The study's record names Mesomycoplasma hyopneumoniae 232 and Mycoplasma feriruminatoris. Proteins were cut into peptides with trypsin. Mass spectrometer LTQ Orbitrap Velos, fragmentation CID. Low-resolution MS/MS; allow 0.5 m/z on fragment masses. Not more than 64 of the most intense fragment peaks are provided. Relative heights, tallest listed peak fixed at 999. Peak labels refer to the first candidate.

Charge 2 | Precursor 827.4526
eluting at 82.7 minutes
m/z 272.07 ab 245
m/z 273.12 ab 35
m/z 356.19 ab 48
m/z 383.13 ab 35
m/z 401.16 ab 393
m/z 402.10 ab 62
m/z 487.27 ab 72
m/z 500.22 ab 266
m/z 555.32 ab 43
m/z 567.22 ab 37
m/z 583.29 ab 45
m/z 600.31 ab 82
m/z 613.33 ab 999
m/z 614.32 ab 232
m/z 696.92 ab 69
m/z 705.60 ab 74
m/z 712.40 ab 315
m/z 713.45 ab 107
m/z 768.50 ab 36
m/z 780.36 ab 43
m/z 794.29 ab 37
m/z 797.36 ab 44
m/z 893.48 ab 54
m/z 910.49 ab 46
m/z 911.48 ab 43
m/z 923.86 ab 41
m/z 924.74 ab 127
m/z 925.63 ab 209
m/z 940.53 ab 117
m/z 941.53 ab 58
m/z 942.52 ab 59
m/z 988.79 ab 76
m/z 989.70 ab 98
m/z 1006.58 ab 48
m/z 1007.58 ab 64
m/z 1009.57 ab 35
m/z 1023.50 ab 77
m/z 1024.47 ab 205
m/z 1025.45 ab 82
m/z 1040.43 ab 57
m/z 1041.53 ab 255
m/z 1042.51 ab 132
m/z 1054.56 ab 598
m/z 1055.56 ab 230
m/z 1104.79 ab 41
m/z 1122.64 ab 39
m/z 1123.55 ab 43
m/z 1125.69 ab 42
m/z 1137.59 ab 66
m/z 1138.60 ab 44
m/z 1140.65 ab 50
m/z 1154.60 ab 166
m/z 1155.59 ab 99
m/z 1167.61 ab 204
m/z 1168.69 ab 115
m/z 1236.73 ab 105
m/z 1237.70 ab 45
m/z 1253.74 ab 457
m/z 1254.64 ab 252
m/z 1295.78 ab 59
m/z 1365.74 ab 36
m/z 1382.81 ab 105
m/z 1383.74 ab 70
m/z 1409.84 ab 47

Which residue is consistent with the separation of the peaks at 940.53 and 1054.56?
Observed difference: 114.03. Matching residue: asparagine (N). Residue mass: 114.04.

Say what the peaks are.
- 272.07: y2
- 383.13: y3-H2O
- 401.16: y3
- 402.10: y3 isotope
- 487.27: b4
- 500.22: y4
- 583.29: b5-NH3
- 600.31: b5
- 613.33: y5
- 614.32: y5 isotope
- 705.60: y12^2
- 712.40: y6
- 713.45: y6 isotope
- 940.53: y8
- 941.53: y8 isotope
- 942.52: b8
- 1023.50: b9-H2O
- 1024.47: b9-NH3
- 1025.45: b9-NH3 isotope
- 1041.53: b9
- 1042.51: b9 isotope
- 1054.56: y9
- 1055.56: y9 isotope
- 1137.59: b10-NH3
- 1138.60: b10-NH3 isotope
- 1154.60: b10
- 1155.59: b10 isotope
- 1167.61: y10
- 1168.69: y10 isotope
- 1236.73: b11-NH3
- 1237.70: b11-NH3 isotope
- 1253.74: b11
- 1254.64: b11 isotope
- 1295.78: y11
- 1365.74: b12-NH3
- 1382.81: b12
- 1383.74: b12 isotope
- 1409.84: y12

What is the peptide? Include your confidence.
1. IMNQINDLVIVEPR: secure

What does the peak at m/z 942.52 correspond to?
It is b8 at m/z 942.52: the first 8 residues (IMNQINDL), charge 1+.

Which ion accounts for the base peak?
The peak at m/z 613.33 belongs to y5, i.e. the last 5 residues (IVEPR), charge 1+.